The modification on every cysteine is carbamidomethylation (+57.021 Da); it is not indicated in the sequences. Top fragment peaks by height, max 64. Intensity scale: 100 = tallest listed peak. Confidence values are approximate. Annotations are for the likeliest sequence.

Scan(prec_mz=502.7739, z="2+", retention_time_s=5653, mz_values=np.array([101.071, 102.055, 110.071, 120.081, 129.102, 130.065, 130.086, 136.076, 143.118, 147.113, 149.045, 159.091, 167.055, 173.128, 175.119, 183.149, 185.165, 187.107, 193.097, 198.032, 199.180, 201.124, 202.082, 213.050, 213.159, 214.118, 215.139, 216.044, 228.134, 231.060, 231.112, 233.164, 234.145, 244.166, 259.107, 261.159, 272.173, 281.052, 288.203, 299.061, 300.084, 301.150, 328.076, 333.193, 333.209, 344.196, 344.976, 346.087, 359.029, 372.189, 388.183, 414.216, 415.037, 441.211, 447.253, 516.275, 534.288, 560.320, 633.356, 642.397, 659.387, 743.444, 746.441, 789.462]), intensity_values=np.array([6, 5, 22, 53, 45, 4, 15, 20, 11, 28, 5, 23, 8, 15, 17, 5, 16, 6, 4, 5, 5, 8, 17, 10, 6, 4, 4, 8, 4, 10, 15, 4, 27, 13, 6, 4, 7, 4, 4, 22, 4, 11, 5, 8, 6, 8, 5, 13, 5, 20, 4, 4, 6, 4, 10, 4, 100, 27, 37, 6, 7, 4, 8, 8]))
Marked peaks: 147.113 = y1 +K; 234.145 = y2 +S; 333.209 = y3 +V; 447.253 = y4 +N; 534.288 = y5 +S; 633.356 = y6 +V; 746.441 = y7 +L; 259.107 = b2 +(pyro)-QF; 372.189 = b3 +L; 129.102 = y1-H2O; 130.086 = y1-NH3; 516.275 = y5-H2O; 231.112 = a2; 344.196 = a3; 185.165 = int. LV-CO; 187.107 = int. VS; 202.082 = int. SN; 213.159 = int. LV; 214.118 = int. NV; 233.164 = int. FL-CO; 261.159 = int. FL; 301.150 = int. VSN; 388.183 = int. SNVS; 101.071 = imm(Q); 120.081 = imm(F)
Best match: (pyro)-QFLVSNVSK (firm, 99%)
Calculated mass: 1003.5338 Da
Species: Mus musculus
Measured neutral mass: 1003.533 Da

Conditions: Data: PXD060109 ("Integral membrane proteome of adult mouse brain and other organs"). Species: Mus musculus. The sample: genotype: wild type; material: lung; extract: integral membrane fraction (carbonate-extracted); time: adult. Enzyme: trypsin.